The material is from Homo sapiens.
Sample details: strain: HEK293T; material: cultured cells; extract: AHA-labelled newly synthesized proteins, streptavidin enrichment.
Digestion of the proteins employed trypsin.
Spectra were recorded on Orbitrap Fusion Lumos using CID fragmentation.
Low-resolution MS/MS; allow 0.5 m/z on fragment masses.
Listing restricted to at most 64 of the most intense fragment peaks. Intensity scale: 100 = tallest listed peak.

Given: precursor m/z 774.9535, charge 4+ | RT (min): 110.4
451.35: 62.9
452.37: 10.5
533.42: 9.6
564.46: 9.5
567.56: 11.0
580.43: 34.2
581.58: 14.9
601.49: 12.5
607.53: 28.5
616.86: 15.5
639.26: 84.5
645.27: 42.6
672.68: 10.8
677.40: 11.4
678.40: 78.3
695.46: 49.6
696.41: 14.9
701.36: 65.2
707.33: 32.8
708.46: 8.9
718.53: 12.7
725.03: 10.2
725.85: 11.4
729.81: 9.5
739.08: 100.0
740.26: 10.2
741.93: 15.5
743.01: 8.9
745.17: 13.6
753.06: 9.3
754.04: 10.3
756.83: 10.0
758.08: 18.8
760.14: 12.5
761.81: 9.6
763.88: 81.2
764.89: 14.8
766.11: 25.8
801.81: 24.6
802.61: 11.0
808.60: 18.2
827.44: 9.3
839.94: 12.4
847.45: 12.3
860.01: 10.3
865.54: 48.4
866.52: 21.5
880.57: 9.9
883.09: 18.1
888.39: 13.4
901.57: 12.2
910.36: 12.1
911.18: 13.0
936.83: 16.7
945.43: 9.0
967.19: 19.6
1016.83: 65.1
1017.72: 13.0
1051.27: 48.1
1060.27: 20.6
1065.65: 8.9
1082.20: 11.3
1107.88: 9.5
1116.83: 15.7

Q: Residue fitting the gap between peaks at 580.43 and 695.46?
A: Peak-to-peak difference 115.03; matches aspartate (D), residue mass 115.03.

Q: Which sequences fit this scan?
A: (tmtpro)-GK(tmtpro)PEIVGSNLDTLVSIGLDEK(tmtpro)
Confidence: 0.99

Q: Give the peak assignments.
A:
451.35  y1+
580.43  y2+
695.46  y3+
808.60  y4+
865.54  y5+
1065.65  y7+
567.56  b5++
860.01  b11++
967.19  b13++
1016.83  b14++
1060.27  b15++
677.40  y3-H2O+
1051.27  b15-H2O++
1116.83  b16++ or b5-NH3+
452.37  y1+ M+1
581.58  y2+ M+1
696.41  y3+ M+1
866.52  y5+ M+1